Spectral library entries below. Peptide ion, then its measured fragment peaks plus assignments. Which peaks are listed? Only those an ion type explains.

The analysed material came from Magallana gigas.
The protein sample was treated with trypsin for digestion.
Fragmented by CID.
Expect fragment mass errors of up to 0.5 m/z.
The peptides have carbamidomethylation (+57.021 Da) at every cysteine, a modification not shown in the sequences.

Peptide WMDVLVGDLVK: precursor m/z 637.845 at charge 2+
290.2	0.178 <a2>
318.2	0.140 <b2>
433.2	0.132 <b3>
474.3	0.082 <y4>
504.3	0.147 <a4>
515.3	0.078 <b4-17>
531.3	0.524 <y5>
532.3	0.288 <b4>
613.5	0.058 <y6-17>
617.3	0.089 <a5>
628.6	0.318 <prec-18^2>
630.4	0.484 <y6>
631.3	0.096 <y6 13C>
743.5	0.567 <y7>
842.5	0.205 <y8>
843.6	0.053 <y8 13C>
957.5	1.000 <y9>
958.5	0.341 <y9 13C>
1088.6	0.065 <y10>
Estimated probability: 0.99